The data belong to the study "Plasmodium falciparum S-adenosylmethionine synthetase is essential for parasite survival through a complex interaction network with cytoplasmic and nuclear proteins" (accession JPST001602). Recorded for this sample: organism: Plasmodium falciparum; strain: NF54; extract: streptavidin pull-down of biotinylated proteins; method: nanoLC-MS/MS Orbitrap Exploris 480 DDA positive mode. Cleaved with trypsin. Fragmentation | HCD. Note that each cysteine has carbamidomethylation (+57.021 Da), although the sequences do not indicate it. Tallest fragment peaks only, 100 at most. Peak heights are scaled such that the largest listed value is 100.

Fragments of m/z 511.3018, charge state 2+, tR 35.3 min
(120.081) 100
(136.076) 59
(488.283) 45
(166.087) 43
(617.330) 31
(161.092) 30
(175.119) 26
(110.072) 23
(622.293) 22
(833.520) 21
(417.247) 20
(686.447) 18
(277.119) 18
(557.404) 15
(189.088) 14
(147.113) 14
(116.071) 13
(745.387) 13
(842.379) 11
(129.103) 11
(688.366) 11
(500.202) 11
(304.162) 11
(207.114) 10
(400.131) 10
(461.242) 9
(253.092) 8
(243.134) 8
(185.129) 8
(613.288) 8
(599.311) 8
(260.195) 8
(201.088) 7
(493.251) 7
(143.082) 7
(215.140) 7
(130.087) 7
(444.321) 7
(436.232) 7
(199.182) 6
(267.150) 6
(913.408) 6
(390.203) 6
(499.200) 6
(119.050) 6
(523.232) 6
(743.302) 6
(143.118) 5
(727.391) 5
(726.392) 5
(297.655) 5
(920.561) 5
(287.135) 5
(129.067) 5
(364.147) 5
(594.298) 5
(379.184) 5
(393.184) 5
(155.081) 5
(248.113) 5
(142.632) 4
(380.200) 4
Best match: TSFEIALLK
Assignment confidence: 99%
Modified residues: none; Elemental formula: C48H80N10O14; Theoretical neutral mass: 1020.5855 Da; Mass error: +3.4 ppm; Matched intensity: 32%; Backbone bonds with an ion: 7 of 8; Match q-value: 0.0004
Assignments: 147.113 = y1, 260.195 = y2, 444.321 = y4, 557.404 = y5, 686.447 = y6, 833.520 = y7, 920.561 = y8, 189.088 = b2, 129.103 = y1-H2O, 130.087 = y1-NH3, 161.092 = a2, 390.203 = internal FEI, 461.242 = internal FEIA, 120.081 = immonium F